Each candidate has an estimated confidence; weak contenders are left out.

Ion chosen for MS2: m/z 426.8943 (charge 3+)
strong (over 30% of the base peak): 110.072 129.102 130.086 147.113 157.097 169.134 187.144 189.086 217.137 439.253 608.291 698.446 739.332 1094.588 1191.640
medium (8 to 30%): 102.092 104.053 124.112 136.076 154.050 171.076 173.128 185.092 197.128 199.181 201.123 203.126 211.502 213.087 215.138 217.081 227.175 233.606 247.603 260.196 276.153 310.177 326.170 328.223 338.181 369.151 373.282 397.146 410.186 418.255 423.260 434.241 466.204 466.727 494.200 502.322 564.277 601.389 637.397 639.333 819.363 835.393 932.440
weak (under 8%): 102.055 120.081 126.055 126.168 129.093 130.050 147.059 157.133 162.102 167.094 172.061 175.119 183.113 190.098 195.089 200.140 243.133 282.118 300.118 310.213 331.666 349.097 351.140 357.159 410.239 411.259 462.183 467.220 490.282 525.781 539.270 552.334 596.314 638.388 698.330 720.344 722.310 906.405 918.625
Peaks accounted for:
y1	147.113
y2	260.196
y3	373.282
y3²⁺	187.144
y4	502.322
y5	601.389
y6	698.446
y7²⁺	418.255
y9²⁺	490.282
y10	1094.588
y11	1191.640
y11²⁺	596.314
b2	185.092
b3	300.118
b9	906.405
y1-H2O	129.102
y1-NH3	130.086
b6-H2O²⁺	282.118
a2	157.097
internal PVE	326.170
internal DSGH	397.146
internal PVEL	439.253
internal PDSGH	494.200
imm E	102.055
imm H	110.072
Proposed peptide: SPDSGHPVELIK
Chance of being right: 99%
Not ruled out: none
PTMs: none; Molecular formula: C56H91N15O19; Calculated monoisotopic mass: 1277.6616 Da; Precursor mass error: -0.4 ppm; Bonds covered: 10 of 11; Taxon: Bacillus subtilis; Observed mass: 1277.661 Da

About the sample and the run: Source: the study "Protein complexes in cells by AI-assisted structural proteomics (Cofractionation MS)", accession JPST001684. Taxon: Bacillus subtilis subsp. subtilis str. 168. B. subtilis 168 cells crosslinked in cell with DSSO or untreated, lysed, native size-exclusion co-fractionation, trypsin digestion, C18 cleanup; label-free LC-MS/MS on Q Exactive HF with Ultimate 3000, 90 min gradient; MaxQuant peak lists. Sample conditions: strain: 168. The peptides result from digestion with trypsin.